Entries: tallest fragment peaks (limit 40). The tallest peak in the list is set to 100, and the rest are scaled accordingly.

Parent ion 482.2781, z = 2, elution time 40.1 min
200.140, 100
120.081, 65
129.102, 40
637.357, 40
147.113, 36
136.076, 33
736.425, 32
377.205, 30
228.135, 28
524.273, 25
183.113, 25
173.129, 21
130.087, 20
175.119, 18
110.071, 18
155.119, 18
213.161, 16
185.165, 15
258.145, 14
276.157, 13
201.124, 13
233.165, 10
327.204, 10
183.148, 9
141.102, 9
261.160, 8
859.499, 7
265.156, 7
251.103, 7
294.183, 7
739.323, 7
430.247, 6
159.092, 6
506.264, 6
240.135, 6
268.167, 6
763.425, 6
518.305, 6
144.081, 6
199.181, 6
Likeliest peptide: NLVLFTEK
Assignment confidence: 99%
Next best: none
Elemental formula: C45H74N10O13; Mass error: -2.1 ppm; Explained intensity: 67%; Cleavages seen: 6 of 7; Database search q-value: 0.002; Order taken from the database: N1-L2
Peaks accounted for:
147.113	y1+
276.157	y2+
377.205	y3+
524.273	y4+
637.357	y5+
736.425	y6+
228.135	b2+
327.204	b3+
129.102	y1-H2O+
130.087	y1-NH3+
258.145	y2-H2O+
506.264	y4-H2O+
200.140	a2+
185.165	LV-CO internal
213.161	LV internal
233.165	LF-CO internal
261.160	LF internal
120.081	imm. F

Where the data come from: Species sampled: Triticum aestivum. Sample conditions: material: protoplasts; genotype: transient expression of TaSGT1-GFP; treatment: bait TaSGT1-GFP; time: 16 h after transfection; extract: immunoprecipitation eluate. Proteolysis was carried out with trypsin. Fragmentation method: HCD.